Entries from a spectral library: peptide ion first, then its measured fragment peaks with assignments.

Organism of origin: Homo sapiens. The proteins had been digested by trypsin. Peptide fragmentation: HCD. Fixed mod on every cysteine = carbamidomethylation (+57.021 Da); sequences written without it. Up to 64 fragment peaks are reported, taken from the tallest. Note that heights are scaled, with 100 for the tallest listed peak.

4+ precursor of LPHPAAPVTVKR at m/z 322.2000
110.072; 51 [Imm-H],
120.081; 34,
123.118; 3,
129.103; 26,
130.087; 12,
136.076; 3,
141.103; 33,
143.094; 4,
147.113; 14,
153.091; 11,
157.134; 5,
158.093; 5 [y1-NH3],
162.103; 18,
166.062; 39,
169.098; 54,
169.134; 12,
173.129; 10,
175.119; 36 [y1],
190.097; 4,
193.139; 19,
207.125; 11,
212.104; 3,
218.150; 6,
227.141; 3,
235.097; 5,
235.119; 100,
240.135; 28 [int PAA],
244.167; 5,
245.150; 5,
280.164; 4,
281.052; 3,
299.061; 6,
329.182; 6,
338.185; 4,
343.210; 5,
345.241; 4,
350.228; 11 [y6 2+],
371.205; 18,
379.237; 3,
385.748; 6 [y7 2+],
402.282; 5 [y3],
432.263; 3,
442.280; 3,
449.602; 4,
449.654; 4,
458.305; 9,
469.796; 5 [y9 2+],
470.272; 6,
471.281; 3,
474.248; 16 [int PHPAA],
494.259; 4,
503.331; 36 [y4],
515.331; 4,
528.314; 11,
529.326; 14,
602.403; 6 [y5],
631.607; 4,
660.003; 3,
695.208; 3,
699.453; 48 [y6],
770.491; 19 [y7],
772.490; 3,
841.524; 10 [y8],
843.539; 4
How sure: near certain

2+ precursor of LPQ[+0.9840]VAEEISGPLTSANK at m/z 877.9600
120.082; 23,
129.103; 30 [y1-H2O],
136.076; 11,
147.113; 22 [y1],
175.119; 33,
183.149; 21 [a2],
211.145; 41 [b2],
213.161; 12,
226.120; 25,
227.104; 37 [int PQ[+0.9840]],
325.189; 12,
326.169; 47 [int PQ[+0.9840]V],
340.185; 54 [b3],
397.210; 10 [int PQ[+0.9840]VA],
419.225; 25 [y4],
439.256; 36 [b4],
510.291; 12 [b5],
520.273; 34 [y5],
521.252; 20,
526.253; 11 [int PQ[+0.9840]VAE],
639.339; 21 [b6],
655.293; 11 [int PQ[+0.9840]VAEE],
730.406; 21 [y7],
740.366; 11,
763.906; 22,
768.378; 52 [b7],
780.221; 11,
786.407; 12,
787.436; 49 [y8],
788.423; 22,
808.430; 22,
809.855; 10,
821.418; 47 [y16 2+],
830.479; 11,
848.417; 10,
850.976; 12,
855.412; 25,
855.893; 25,
868.420; 12,
869.450; 41 [parent-NH3 2+],
872.264; 24,
874.463; 100 [y9],
895.108; 12,
896.807; 10,
943.515; 33,
970.504; 22 [y10-NH3],
971.492; 10,
987.555; 47 [y10],
988.545; 33,
1005.989; 22,
1057.507; 10,
1107.550; 10,
1111.546; 11,
1116.594; 47 [y11],
1117.584; 44,
1135.611; 31,
1245.623; 62 [y12],
1294.668; 10,
1316.669; 77 [y13],
1317.669; 91 [y13 iso1],
1318.647; 33,
1415.728; 44 [y14],
1544.784; 28 [y15],
1545.813; 12
How sure: near certain